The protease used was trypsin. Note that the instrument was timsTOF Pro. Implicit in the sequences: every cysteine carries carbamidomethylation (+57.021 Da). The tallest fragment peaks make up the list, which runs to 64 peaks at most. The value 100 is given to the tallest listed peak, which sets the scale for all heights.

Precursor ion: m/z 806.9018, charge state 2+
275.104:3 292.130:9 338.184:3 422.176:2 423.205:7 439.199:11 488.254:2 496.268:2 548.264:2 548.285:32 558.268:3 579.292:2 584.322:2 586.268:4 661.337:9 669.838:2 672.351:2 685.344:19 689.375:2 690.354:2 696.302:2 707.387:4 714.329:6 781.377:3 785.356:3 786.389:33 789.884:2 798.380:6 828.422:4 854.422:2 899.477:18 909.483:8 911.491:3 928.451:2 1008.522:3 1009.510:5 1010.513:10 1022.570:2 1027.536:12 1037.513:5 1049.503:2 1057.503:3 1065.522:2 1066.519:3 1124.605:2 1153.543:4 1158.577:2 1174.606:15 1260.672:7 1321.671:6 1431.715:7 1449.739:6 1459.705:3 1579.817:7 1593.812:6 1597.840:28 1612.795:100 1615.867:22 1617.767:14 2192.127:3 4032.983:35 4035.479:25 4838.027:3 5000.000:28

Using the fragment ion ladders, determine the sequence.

A precursor at m/z 806.9018 with charge 2+ means a neutral mass of 1611.789 Da.

y series read C-terminus first; origin at water plus a proton (19.018):
y ion 548.285: +529.267 = a gap (residues unknown)
y ion 685.344: +137.059 = H
y ion 786.389: +101.045 = T
y ion 899.477: +113.088 = L/I
y ion 1027.536: +128.059 = Q
y ion 1174.606: +147.070 = F
y ion 1321.671: +147.065 = F
y ion 1449.739: +128.068 = Q
Step from the final y ion to the whole peptide (MH+): 163.06 = Y

Take a proton (1.007) as the start and read the b series from the N-terminus:
b2 292.130: +291.123 = a mass that would fit Q + Y
b3 439.199: +147.069 = F
b4 586.268: +147.069 = F
b5 714.329: +128.061 = Q
b7 928.451: +214.122 = a mass that would fit L/I + T
b8 1065.522: +137.071 = H
Between the last b ion and the whole peptide (MH+ - H2O): 529.26 = a gap (residues unknown)

These steps get as far as YQFFQLTH<529.267>, leaving the gaps open. Any L could be I.

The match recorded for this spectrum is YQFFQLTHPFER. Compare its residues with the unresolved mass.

Gap 529.267 -> PFER (529.265)
Total: 1611.783 Da calculated, 1611.789 Da from the precursor.

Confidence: 99%
Fragment assignments:
1612.795: parent
786.389: y6
548.285: y4
685.344: y5
899.477: y7
1174.606: y9
1027.536: y8
439.199: b3
1010.513: y8-NH3
292.130: b2
661.337: y10^2+
1431.715: y11-H2O
423.205: internal QFF
1321.671: y10
714.329: b5
1449.739: y11
586.268: b4
275.104: b2-NH3
422.176: b3-NH3
928.451: b7
1065.522: b8
579.292: y9-NH3^2+